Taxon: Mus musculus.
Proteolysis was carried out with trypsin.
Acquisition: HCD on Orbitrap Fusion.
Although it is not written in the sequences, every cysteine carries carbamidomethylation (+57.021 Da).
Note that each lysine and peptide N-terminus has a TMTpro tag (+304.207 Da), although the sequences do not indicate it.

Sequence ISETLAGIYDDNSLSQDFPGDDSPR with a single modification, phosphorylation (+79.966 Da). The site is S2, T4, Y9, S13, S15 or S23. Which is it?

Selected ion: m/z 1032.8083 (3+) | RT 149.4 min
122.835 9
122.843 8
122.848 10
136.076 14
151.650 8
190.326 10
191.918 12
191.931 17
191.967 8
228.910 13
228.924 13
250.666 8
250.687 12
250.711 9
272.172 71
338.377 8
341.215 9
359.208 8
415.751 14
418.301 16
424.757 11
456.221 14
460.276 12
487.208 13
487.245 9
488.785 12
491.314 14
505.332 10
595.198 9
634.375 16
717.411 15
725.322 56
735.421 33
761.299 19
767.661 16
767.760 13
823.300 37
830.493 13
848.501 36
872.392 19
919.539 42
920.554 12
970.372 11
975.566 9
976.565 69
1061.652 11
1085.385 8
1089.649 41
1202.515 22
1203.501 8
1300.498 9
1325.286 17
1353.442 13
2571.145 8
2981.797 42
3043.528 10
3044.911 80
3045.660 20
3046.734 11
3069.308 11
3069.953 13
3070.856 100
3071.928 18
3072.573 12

Modification site S23, peptide ISETLAGIYDDNSLSQDFPGDDS[Phospho]PR. y7 at 823.300, y8 at 970.372 and y9 at 1085.385 can be explained by S23 but not by S15. Supporting ion data: y7 at 823.300, y8 at 970.372 and y11 at 1300.498. Fit: S23, not S13. S23 accounts for y7 at 823.300, y8 at 970.372 and y11 at 1300.498, which Y9 cannot do.

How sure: very strong
Matched peaks:
136.08  Y immonium
272.17  y2
418.30  b1
456.22  y4-H3PO4
505.33  b2
634.38  b3
717.41  b4-H2O
725.32  y7-H3PO4
735.42  b4
823.30  y7
830.49  b5-H2O
848.50  b5
872.39  y8-H3PO4
919.54  b6
970.37  y8
976.57  b7
1061.65  a8
1085.39  y9
1089.65  b8
1202.52  y11-H3PO4
1300.50  y11